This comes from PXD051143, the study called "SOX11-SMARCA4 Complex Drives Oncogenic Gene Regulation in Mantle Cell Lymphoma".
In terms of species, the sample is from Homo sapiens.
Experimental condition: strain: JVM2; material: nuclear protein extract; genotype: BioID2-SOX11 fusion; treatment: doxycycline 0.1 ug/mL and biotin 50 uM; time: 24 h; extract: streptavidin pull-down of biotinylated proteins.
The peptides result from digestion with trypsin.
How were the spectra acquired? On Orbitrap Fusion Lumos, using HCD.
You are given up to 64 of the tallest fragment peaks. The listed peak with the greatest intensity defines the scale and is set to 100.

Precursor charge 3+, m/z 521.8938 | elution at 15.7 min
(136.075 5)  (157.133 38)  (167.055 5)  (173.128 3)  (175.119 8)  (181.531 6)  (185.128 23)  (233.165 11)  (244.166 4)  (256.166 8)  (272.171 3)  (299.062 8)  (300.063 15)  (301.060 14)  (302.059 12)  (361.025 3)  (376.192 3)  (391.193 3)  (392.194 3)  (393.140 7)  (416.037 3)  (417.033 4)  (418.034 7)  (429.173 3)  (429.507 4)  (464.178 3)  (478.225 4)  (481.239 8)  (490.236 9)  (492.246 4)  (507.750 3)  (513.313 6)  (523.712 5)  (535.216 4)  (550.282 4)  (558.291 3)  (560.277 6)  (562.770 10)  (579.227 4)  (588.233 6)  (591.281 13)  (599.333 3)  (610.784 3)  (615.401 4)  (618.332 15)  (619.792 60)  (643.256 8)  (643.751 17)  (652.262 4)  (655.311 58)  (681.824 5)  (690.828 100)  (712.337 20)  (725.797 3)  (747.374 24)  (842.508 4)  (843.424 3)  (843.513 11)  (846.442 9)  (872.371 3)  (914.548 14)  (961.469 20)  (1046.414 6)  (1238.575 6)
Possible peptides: {"LFQEC(+71.04)C(+57.02)PHSTDR": 0.90}
Modified residues: propionamide on C5 and carbamidomethylation on C6
Molecular formula: C64H98N20O22S2
Theoretical neutral mass: 1562.6606 Da
Precursor error: -0.7 ppm
Explained intensity: 15%
From protein: Heterogeneous nuclear ribonucleoprotein K (HNRNPK, P61978)
Neutral mass: 1562.660 Da
Peaks accounted for:
- 175.119: y1
- 233.165: a2
- 391.193: y3
- 478.225: y4
- 523.712: y8^2
- 535.216: b8-NH3^2
- 579.227: y9-H2O^2
- 588.233: y9^2
- 643.256: y10-H2O^2
- 643.751: y10-NH3^2
- 652.262: y10^2
- 712.337: y6
- 725.797: y11^2
- 872.371: y7
- 1046.414: y8